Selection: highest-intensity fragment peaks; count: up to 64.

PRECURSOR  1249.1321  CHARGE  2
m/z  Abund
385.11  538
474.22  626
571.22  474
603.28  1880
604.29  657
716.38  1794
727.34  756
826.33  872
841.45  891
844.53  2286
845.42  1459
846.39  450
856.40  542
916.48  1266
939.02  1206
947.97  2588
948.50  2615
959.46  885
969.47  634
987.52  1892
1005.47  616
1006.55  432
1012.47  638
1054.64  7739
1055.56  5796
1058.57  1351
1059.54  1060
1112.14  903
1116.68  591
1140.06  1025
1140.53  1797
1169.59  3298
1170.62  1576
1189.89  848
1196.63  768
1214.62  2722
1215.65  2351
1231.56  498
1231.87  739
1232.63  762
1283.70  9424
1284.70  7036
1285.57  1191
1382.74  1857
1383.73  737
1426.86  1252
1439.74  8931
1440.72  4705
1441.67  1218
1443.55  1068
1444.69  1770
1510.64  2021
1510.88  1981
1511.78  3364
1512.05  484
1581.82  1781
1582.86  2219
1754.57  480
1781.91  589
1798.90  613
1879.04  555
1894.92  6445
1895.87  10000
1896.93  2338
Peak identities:
385.11 → y3-H2O
474.22 → y4
603.28 → y5 or b6
716.38 → y6
844.53 → y7
845.42 → y7 M+1
856.40 → y16^2+
916.48 → b9
939.02 → y18-H2O^2+
947.97 → y18^2+
959.46 → a10
969.47 → b10-H2O
987.52 → b10
1005.47 → y19^2+
1054.64 → y9
1055.56 → y9 M+1
1058.57 → b11
1059.54 → b11 M+1
1140.06 → y22^2+
1169.59 → y10
1170.62 → y10 M+1
1196.63 → b13-H2O
1214.62 → b13
1215.65 → b13 M+1
1283.70 → y11
1284.70 → y11 M+1
1382.74 → y12
1383.73 → y12 M+1
1439.74 → y13
1440.72 → y13 M+1
1443.55 → b15
1510.64 → y14
1581.82 → y15
1781.91 → b18
1894.92 → y18
Proposed peptides: {"AFGLVDPSEAAGVNDPIQLEAVER": "99%"}
Modified residues: none; Calculated mass: 2496.2496 Da; Mass error: +0.0 ppm; Bonds covered: 14 of 23; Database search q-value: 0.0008; Measured neutral mass: 2496.250 Da

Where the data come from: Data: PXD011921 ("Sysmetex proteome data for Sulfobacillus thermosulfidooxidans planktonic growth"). Conditions of this sample: organism: Sulfobacillus thermosulfidooxidans; strain: DSM 9293; genome: GCF_900176145.1; material: planktonic cells. The sample was digested using trypsin. Mass spectrometer used: LTQ Orbitrap Elite. Expect fragment mass errors of up to 0.5 m/z.